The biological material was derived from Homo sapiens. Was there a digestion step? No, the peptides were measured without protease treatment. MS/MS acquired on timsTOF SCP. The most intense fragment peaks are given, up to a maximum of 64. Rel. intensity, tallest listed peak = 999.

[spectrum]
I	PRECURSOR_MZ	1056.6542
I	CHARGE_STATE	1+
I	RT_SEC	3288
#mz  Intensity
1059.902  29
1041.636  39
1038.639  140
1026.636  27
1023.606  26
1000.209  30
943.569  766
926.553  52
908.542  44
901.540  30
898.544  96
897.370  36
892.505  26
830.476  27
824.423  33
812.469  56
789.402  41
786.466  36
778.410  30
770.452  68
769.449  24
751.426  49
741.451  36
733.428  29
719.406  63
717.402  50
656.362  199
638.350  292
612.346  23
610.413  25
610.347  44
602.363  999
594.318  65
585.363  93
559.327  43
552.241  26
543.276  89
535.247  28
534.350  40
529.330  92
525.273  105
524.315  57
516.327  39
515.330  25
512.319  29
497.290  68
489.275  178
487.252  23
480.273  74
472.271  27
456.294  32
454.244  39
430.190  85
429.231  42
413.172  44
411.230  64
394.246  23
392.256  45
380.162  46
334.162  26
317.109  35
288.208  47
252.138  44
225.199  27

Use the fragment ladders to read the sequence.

The precursor has m/z 1056.6542 and charge 1+, which gives a neutral mass of 1055.647 Da.

The y ladder begins at 19.018 (water plus a proton) and is read from the C-terminus:
y2 288.208: +269.190 = possibly L/I + R (order not shown)
y4 515.330: +227.122 = possibly A + R, or L/I + N, or Q + V (order not shown)
y5 602.363: +87.033 = S
y6 717.402: +115.039 = D
y7 830.476: +113.074 = L/I
y8 943.569: +113.093 = L/I
Final y -> MH+: 113.09 = L/I

b-ion ladder, read starting at the N-terminus, from a single proton (1.007):
b 656.362: +655.355 = unidentified residues
b 769.449: +113.087 = L/I
From the end of the b ladder to the whole peptide (MH+, less water): 269.19 = possibly L/I + R (order not shown)

The complement of y 515.330 lies 114.03 from b 656.362: N

The steps fix LLLDSNL<269.190>, where a mass stands for residues that they leave open. Any L could be I.

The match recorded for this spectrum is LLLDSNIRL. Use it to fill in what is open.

RL weighs 269.185, for the gap of 269.190.
Its calculated mass is 1055.634 Da, and the precursor gives 1055.647.

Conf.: 0.99
Fragment ions: 288.208 y2, 515.330 y4, 602.363 y5, 717.402 y6, 830.476 y7, 943.569 y8, 656.362 b6, 769.449 b7, 812.469 y7-H2O, 926.553 y8-NH3, 524.315 b5-H2O, 638.350 b6-H2O, 751.426 b7-H2O, 908.542 b8-NH3, 741.451 a7, 1038.639 precursor-H2O, 317.109 internal-DSN, 429.231 internal-LLDS, 430.190 internal-LDSN